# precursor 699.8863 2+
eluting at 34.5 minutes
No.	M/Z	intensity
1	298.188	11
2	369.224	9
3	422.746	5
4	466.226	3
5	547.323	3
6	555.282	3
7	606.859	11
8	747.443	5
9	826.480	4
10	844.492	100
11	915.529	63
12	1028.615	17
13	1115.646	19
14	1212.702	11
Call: GEPSIAPSLTLTGR [99%]
Modifications: none | Precursor error: +4.7 ppm | Matched intensity: 91% | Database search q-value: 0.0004 | Measured neutral mass: 1397.758 Da | Cleavage: one end was not made by the enzyme | Residues whose order the peaks leave open: G1-E2, S8-L9, T10-R14
Fragment annotation:
y8^2+ 422.746
y5 547.323
b6 555.282
y12^2+ 606.859
y7 747.443
y8-H2O 826.480
y8 844.492
y9 915.529
y10 1028.615
y11 1115.646
y12 1212.702

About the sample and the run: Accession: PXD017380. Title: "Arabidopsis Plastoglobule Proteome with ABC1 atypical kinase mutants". Sample source (organism): Arabidopsis thaliana. Sample details: strain: Col-0; time: 2.5 weeks growth; medium: soil, 16 hour photoperiod. Enzyme used for proteolysis: trypsin. Instrument for these spectra: Q Exactive.